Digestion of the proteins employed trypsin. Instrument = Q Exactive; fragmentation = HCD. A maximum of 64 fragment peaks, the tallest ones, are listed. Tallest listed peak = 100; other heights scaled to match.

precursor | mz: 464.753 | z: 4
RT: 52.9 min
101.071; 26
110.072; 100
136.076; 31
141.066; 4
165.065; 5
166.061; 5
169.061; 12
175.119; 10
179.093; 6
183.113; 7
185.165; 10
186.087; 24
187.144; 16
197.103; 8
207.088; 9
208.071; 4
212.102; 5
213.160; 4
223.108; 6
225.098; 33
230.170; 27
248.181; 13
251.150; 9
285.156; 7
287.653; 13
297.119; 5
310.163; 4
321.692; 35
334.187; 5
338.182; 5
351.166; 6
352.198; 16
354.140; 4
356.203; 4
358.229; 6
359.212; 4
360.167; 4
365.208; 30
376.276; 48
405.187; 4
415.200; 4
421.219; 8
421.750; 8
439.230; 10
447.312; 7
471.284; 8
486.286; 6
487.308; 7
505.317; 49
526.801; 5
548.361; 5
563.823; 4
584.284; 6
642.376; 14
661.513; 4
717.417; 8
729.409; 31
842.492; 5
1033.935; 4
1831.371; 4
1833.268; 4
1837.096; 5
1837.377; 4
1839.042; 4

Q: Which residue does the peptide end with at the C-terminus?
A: Lysine (K).

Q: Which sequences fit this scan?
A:
- TIHSYQGQVISHEK[TMT6plex] | very high

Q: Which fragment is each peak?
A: imm(Q) 101.071 | imm(H) 110.072 | imm(Y) 136.076 | int VI-CO 185.165 | int QG 186.087 | a2 187.144 | int HS-CO 197.103 | int HS-H2O 207.088 | int VI 213.160 | int HS 225.098 | tag ion 230.170 | int IH 251.150 | int GQV 285.156 | y3++ 321.692 | b3-H2O 334.187 | int IHS 338.182 | b3 352.198 | int SHE 354.140 | y4-H2O++ 356.203 | y4++ 365.208 | y1 376.276 | b4-H2O 421.219 | y5++ 421.750 | b4 439.230 | y6++ 471.284 | y2-H2O 487.308 | y2 505.317 | y7-NH3++ 526.801 | y8++ 563.823 | b5-H2O 584.284 | y3 642.376 | y4 729.409 | y5 842.492

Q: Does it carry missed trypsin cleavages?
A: The peptide contains none.

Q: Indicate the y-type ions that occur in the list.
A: y1, y2, y3, y4, y5, y6 and y8.